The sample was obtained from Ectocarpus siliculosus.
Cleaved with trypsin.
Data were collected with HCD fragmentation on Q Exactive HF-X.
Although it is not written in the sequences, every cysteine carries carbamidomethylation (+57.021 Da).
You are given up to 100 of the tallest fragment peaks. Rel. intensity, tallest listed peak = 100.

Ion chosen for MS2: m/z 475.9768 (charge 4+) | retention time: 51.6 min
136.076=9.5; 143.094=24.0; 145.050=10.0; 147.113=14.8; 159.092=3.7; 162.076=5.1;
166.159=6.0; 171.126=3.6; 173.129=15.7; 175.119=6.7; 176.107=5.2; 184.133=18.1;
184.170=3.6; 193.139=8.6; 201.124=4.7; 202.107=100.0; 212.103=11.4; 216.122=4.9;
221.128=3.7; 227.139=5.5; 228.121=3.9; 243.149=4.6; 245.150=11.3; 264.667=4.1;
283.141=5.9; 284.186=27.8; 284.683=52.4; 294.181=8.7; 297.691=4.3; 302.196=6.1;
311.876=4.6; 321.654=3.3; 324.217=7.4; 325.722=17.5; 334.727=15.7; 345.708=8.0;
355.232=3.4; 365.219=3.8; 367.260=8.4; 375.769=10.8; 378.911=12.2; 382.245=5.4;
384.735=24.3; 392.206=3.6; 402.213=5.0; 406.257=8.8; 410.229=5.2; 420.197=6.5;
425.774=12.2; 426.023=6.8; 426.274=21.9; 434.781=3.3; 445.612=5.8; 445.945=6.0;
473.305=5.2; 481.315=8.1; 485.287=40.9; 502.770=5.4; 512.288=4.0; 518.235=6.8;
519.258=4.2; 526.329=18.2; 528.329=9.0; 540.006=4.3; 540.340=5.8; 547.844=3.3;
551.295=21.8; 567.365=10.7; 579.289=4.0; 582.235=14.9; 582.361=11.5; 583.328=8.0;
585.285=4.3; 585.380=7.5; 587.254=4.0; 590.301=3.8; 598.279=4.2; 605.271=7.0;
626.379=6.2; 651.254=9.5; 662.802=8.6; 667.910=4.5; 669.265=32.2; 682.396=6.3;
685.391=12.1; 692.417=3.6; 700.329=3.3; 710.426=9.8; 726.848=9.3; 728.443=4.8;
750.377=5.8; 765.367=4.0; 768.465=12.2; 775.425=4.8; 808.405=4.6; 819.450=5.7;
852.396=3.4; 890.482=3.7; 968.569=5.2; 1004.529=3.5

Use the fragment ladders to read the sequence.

The precursor is at m/z 475.9768, its charge is 4+, and its neutral mass is 1899.878 Da.

y series (read from the C-terminus; start 19.018, water plus a proton):
y1 147.113: +128.095 = K
y2 294.181: +147.068 = F
y3 365.219: +71.038 = A
y4 512.288: +147.069 = F
y5 583.328: +71.040 = A
y6 682.396: +99.068 = V
y7 819.450: +137.054 = H
y8 890.482: +71.032 = A
y9 1004.529: +114.047 = N
End of the y ladder to MH+: 896.36 = a gap of unknown composition

b ions read from the N-terminal end; the starting point is a proton (1.007):
b(n) 582.235: +581.228 = a gap of unknown composition
b(n) 669.265: +87.030 = S

Given the precursor mass, the b ion at 669.265 and the y ion at 1004.529 break bonds that are 228.10 apart: maybe D + L/I, or E + V, or M + P, or N + N; order not shown

That gives {581.228}S{228.10}NAHVAFAFK; these steps do not settle the rest.

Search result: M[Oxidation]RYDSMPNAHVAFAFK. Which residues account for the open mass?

The gap of 581.228 is M[Oxidation]RYD, calculated 581.227.
The gap of 228.10 is MP, calculated 228.093.
Whole peptide: calculated 1899.876 Da, measured 1899.878.

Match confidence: 0.99
Fragment ions:
* 669.265 = b5
* 551.295 = y10++
* 582.235 = b4
* 147.113 = y1
* 651.254 = b5-H2O
* 136.076 = imm. Y
* 294.181 = y2
* 583.328 = y5
* 605.271 = b5-CH4SO
* 518.235 = b4-CH4SO
* 682.396 = y6
* 819.450 = y7
* 502.770 = y9++
* 410.229 = y7++
* 585.285 = y15+++
* 512.288 = y4
* 365.219 = y3
* 890.482 = y8
* 1004.529 = y9